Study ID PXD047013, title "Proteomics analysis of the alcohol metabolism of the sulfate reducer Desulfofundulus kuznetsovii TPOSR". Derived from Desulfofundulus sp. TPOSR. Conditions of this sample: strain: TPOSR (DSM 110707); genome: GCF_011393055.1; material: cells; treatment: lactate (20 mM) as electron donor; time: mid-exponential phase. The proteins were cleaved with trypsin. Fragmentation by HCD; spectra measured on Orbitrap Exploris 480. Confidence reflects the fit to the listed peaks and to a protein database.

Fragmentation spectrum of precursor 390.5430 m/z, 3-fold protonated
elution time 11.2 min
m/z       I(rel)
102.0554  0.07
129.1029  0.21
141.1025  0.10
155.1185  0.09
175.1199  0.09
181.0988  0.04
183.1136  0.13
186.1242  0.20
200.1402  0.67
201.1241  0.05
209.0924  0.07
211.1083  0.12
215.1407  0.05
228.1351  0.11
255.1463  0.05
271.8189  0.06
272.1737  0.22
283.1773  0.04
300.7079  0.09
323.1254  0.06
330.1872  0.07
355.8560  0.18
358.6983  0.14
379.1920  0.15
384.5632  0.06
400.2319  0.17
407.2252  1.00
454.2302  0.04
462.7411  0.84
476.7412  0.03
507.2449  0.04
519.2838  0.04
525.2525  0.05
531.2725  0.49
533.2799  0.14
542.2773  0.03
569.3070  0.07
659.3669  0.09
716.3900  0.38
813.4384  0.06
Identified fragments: 102.06 immonium E, 175.12 y1, 186.12 GK internal, 200.14 a2, 211.11 b2-NH3, 228.14 b2, 255.15 y2-NH3, 271.82 y7+++, 272.17 y2, 283.18 PGK internal, 330.19 y5++, 358.70 y6++, 400.23 y3, 407.23 y7++, 454.23 b4, 462.74 y8-H2O++, 519.28 y9-H2O++, 531.27 y4, 542.28 PGKMQ internal, 659.37 y5, 716.39 y6, 813.44 y7
Peptide call: NIEPGKMQPR
Certainty: high
PTMs: none
Elemental formula: C49H84N16O15S
Calculated mass: 1168.6023 Da
Mass error: +4.2 ppm
Cleavages seen: 8 of 9
Order not fixed by the main ion series: N1-I2